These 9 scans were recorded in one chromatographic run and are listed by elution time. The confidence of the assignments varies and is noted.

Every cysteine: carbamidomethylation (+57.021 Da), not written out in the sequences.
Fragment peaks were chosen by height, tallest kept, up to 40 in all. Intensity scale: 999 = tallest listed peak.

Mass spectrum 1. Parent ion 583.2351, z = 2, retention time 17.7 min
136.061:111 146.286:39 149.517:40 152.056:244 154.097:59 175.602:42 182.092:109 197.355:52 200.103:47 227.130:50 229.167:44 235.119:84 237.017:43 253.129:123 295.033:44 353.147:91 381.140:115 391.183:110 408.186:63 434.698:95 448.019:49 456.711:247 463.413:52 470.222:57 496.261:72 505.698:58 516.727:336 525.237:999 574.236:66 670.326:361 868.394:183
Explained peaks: y2 253.129; y4 496.261; y6 670.326; b2 200.103; b9²⁺ 505.698; y2-H2O 235.119; y7-H2O²⁺ 391.183; y8-H3PO4 868.394; y8-H3PO4²⁺ 434.698; y9-H3PO4²⁺ 470.222; b2-H2O 182.092; b8-H3PO4²⁺ 408.186; b9-H3PO4²⁺ 456.711; precursor-H2O²⁺ 574.236
Ranking:
* QAS[Phospho]ESSSRPH (prob. 75%)
* QASESS[Phospho]SRPH (prob. 10%)
* QASES[Phospho]SSRPH (prob. 10%)
Positional isomers that this scan does not fully resolve.
From protein: Uridine-cytidine kinase 2 (UCK2, Q9BZX2); Location: 252-261

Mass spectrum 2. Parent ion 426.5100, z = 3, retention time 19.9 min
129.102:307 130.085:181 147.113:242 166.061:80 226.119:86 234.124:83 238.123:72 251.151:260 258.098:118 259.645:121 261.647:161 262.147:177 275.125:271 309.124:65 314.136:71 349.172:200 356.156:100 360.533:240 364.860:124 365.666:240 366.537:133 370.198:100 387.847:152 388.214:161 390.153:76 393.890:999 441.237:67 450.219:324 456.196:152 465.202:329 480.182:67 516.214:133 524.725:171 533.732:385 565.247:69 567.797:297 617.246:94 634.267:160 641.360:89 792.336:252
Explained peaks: y1 147.113; y3 349.172; y4 450.219; y5 565.247; b2 251.151; b4²⁺ 238.123; y1-H2O 129.102; y1-NH3 130.085; y6-H3PO4 634.267; y8-H3PO4 792.336; y9-H3PO4²⁺ 465.202; y10-H3PO4²⁺ 533.732; b3-H2O 370.198; b7-H3PO4²⁺ 365.666; internal HH 275.125
Ranking:
* LHHSAS[Phospho]DTSDK (prob. 90%)
* LHHS[Phospho]ASDTSDK (prob. 5%)
Positional isomers that this scan does not fully resolve.
Formula: C48H77N16O23P; From protein: Rho GTPase-activating protein 15 (ARHGAP15, Q53QZ3); Location: 238-248

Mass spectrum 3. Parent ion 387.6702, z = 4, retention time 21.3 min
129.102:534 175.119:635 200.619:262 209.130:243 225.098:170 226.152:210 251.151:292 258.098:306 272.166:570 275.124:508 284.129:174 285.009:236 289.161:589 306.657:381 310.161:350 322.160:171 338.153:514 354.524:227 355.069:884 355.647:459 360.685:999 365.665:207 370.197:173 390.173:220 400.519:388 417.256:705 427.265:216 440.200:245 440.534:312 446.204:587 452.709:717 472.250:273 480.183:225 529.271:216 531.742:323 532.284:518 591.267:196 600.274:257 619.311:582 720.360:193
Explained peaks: y1 175.119; y2 289.161; y3 417.256; y3²⁺ 209.130; y4 532.284; y5 619.311; y5²⁺ 310.161; y6 720.360; y6²⁺ 360.685; b2 251.151; y3-NH3²⁺ 200.619; y8-H3PO4²⁺ 452.709; y10-H3PO4²⁺ 531.742; y11-H3PO4²⁺ 600.274; b3-H2O 370.197; b7-H3PO4²⁺ 365.665; internal HS 225.098; internal HH 275.124
Ranking:
* LHHSAS[Phospho]DTSDKNR (prob. 90%)
* LHHS[Phospho]ASDTSDKNR (prob. 5%)
Positional isomers that this scan does not fully resolve.
Formula: C58H95N22O26P; From protein: Rho GTPase-activating protein 15 (ARHGAP15, Q53QZ3); Location: 238-250

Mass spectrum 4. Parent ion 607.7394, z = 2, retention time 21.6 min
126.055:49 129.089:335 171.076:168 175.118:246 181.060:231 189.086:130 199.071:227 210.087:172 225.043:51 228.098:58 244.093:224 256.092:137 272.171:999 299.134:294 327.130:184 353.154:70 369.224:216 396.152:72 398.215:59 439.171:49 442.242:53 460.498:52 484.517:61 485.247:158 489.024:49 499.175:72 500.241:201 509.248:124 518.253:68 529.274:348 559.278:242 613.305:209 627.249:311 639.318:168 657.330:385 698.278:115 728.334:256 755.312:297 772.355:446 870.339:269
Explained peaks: y1 175.118; y2 272.171; y3 439.171; y5 627.249; y6 698.278; y7 755.312; y8 870.339; y4-H3PO4 442.242; y5-H3PO4 529.274; y7-H3PO4 657.330; y8-H3PO4 772.355; b2-H2O 199.071; b3-H2O 256.092; b4-H2O 327.130; b6-H2O 499.175; a2 189.086; internal GAD 244.093
Ranking:
* ESGADGASTS[Phospho]PR (prob. 99%)
Formula: C43H72N15O24P; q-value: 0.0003; From protein: Transcriptional adapter 3 (TADA3, O75528); Location: 289-300

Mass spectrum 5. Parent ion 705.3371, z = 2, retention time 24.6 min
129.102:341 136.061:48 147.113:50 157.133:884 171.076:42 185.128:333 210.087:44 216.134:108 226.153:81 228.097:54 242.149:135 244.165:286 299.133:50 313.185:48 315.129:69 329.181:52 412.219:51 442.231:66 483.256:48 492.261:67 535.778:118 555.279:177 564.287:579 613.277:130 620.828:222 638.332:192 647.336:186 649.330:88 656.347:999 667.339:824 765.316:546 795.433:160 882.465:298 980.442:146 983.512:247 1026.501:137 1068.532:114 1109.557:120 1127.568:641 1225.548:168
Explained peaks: y1 147.113; y2 244.165; y6 765.316; y8 980.442; y11 1225.548; y11²⁺ 613.277; b2 185.128; b3 242.149; b4 329.181; y1-H2O 129.102; y2-H2O 226.153; y3-H3PO4 313.185; y4-H3PO4 442.231; y6-H3PO4 667.339; y7-H3PO4 795.433; y8-H3PO4 882.465; y9-H3PO4 983.512; y9-H3PO4²⁺ 492.261; y10-H3PO4²⁺ 535.778; y11-H3PO4 1127.568; y11-H3PO4²⁺ 564.287; y12-H3PO4²⁺ 620.828; b5-H2O 412.219; b11-H3PO4 1068.532; a2 157.133; precursor-H3PO4²⁺ 656.347; internal SK 216.134; internal KPQE 483.256
Ranking:
* AIGSTSKPQES[Phospho]PK (prob. 99%)
Formula: C56H97N16O24P; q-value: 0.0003; From protein: DNA repair protein XRCC1 (XRCC1, P18887); Location: 231-243

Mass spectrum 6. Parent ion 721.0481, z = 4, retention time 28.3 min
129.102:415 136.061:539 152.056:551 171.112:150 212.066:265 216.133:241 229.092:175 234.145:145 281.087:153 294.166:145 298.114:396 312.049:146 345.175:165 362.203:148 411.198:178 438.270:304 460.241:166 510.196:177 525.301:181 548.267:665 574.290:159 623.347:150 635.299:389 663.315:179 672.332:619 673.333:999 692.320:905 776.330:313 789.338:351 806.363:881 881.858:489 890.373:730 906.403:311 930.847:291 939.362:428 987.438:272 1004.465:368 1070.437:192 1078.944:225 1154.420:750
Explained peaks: y2 234.145; y3 362.203; y5 548.267; y6 635.299; y7 692.320; y8 806.363; y10 1004.465; b2 229.092; b17²⁺ 939.362; y1-H2O 129.102; y2-H2O 216.133; y3-NH3 345.175; y8-NH3 789.338; y10-NH3 987.438; y21-H3PO4²⁺ 1070.437; b2-NH3 212.066; b3-H2O 298.114; b4-H2O 411.198; b17-NH3²⁺ 930.847
Ranking:
* NNSLSKPDDS[Phospho]TEAHEGDPTNGSGEQSK (prob. 40%)
* NNS[Phospho]LSKPDDSTEAHEGDPTNGSGEQSK (prob. 30%)
* NNSLSKPDDST[Phospho]EAHEGDPTNGSGEQSK (prob. 15%)
* none of these (prob. 15%)
Positional isomers that this scan does not fully resolve.
From protein: SAM domain-containing protein SAMSN-1 (SAMSN1, Q9NSI8); Location: 32-58

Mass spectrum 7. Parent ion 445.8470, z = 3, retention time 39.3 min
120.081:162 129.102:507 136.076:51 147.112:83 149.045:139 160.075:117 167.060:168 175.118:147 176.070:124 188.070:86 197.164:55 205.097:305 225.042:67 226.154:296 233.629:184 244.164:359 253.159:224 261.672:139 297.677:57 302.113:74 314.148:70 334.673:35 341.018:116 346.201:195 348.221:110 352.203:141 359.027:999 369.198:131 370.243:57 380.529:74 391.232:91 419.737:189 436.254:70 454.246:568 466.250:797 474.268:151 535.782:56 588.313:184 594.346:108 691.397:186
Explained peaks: y1 175.118; y3 369.198; y4 466.250; y4²⁺ 233.629; y5 594.346; y5²⁺ 297.677; y6 691.397; y6²⁺ 346.201; y7²⁺ 419.737; y8-H3PO4²⁺ 454.246; y9-H3PO4²⁺ 535.782; Imm-F 120.081; Imm-Y 136.076
Ranking:
* S[Phospho]YS[Phospho]FPKPGHR (prob. 90%)
* SY[Phospho]S[Phospho]FPKPGHR (prob. 5%)
Positional isomers that this scan does not fully resolve.
Formula: C54H80N16O20P2; From protein: Tyrosine-protein kinase SYK (SYK, P43405); Location: 295-304

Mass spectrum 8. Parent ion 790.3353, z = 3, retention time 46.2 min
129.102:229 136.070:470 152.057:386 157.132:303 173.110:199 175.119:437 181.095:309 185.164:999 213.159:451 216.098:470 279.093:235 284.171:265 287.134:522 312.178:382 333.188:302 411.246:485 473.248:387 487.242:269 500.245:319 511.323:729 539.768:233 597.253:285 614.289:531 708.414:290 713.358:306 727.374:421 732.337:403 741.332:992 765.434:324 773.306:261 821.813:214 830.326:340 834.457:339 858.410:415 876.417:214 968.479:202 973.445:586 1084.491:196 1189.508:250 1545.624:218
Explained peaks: y2 284.171; y4 500.245; y5 614.289; y6 727.374; y7 858.410; y8 973.445; y10 1189.508; b2 213.159; y1-H2O 129.102; y5-NH3 597.253; y14-H3PO4 1545.624; y14-H3PO4²⁺ 773.306; y15-H3PO4²⁺ 830.326; b8-H2O 765.434; a2 185.164; internal SQ 216.098; internal SQA 287.134
Ranking:
* VLSQALNGDS[Phospho]DSEDMLNSEHK (prob. 95%)
Formula: C92H150N27O42PS; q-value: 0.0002; From protein: Bromodomain and WD repeat-containing protein 1 (BRWD1, Q9NSI6); Location: 2009-2029

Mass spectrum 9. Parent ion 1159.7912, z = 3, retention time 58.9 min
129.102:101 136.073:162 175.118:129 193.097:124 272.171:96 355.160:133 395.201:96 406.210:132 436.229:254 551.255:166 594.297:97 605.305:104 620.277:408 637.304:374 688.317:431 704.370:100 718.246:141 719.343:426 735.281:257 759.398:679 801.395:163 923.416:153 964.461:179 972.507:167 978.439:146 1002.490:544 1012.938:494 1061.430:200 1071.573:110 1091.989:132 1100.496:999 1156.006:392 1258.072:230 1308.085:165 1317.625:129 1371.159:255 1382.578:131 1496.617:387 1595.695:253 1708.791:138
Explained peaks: y1 175.118; y3 436.229; y4 551.255; y5 688.317; y6 801.395; y7 964.461; y10 1382.578; y11 1496.617; y12 1595.695; y13 1708.791; y14²⁺ 923.416; y17²⁺ 1100.496; y15-H2O²⁺ 978.439; y17-NH3²⁺ 1091.989; y18-H2O²⁺ 1156.006; a2 193.097; internal PEQ 355.160; internal PEQHL 605.305; internal PEQHLV 704.370; Imm-Y 136.073
Ranking:
* GYDS[Phospho]EDDTWEPEQHLVNCEEYIHDFNR (prob. 50%)
* GY[Phospho]DSEDDTWEPEQHLVNCEEYIHDFNR (prob. 40%)
* GYDSEDDT[Phospho]WEPEQHLVNCEEYIHDFNR (prob. 10%)
Positional isomers that this scan does not fully resolve.
From protein: Chromodomain Y-like protein (CDYL, Q9Y232); Location: 85-111

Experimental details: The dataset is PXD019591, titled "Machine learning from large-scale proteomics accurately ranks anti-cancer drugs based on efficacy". Sample from Homo sapiens. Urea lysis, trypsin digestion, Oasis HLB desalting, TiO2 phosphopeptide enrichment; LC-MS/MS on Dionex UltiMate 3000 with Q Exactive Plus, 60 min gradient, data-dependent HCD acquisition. The sample: material: cancer cell line. For digestion, trypsin was used. What were the spectra measured on? Q Exactive Plus.